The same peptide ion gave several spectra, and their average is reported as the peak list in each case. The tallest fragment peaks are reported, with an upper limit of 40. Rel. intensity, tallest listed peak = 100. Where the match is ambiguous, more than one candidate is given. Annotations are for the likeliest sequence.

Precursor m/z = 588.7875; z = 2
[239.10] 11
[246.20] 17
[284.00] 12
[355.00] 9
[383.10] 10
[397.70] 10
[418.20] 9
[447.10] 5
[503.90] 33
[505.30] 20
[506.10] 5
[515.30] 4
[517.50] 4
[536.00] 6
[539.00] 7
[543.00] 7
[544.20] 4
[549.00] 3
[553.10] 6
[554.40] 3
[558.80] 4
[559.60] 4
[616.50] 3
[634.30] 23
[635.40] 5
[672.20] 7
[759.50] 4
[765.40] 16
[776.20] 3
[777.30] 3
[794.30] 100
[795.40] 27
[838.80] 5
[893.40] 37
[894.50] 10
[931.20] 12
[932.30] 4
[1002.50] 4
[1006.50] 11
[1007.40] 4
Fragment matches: 246.20 [y2 +AR], 418.20 [y4 +GD], 505.30 [y5 +S], 634.30 [y6 +E], 794.30 [y7 +C(cam)], 397.70 [y7++], 893.40 [y8 +V], 447.10 [y8++], 1006.50 [y9 +L], 503.90 [y9++], 284.00 [b3 +VAL], 383.10 [b4 +V], 672.20 [b6 +C(cam)E], 759.50 [b7 +S], 931.20 [b9 +GD], 1002.50 [b10 +A], 776.20 [y7-H2O], 515.30 [a5], 506.10 [y5 13C], 635.40 [y6 13C], 795.40 [y7 13C], 894.50 [y8 13C], 932.30 [b9 13C], 1007.40 [y9 13C]
Rank 1: VALVC(cam)ESGDAR, confident, 99%
Modifications: carbamidomethylation on C5
Molecular formula: C47H81N15O18S
Theoretical neutral mass: 1175.5605 Da
From protein: Glutamate synthase [NADH] (glt1, Q9C102)
Species: Schizosaccharomyces pombe
Residues whose order the peaks leave open: V1-A2, G8-D9

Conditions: The sample derives from Schizosaccharomyces pombe. The fragmentation method was CID. Fragment masses are of low resolution, good to about 0.5 m/z.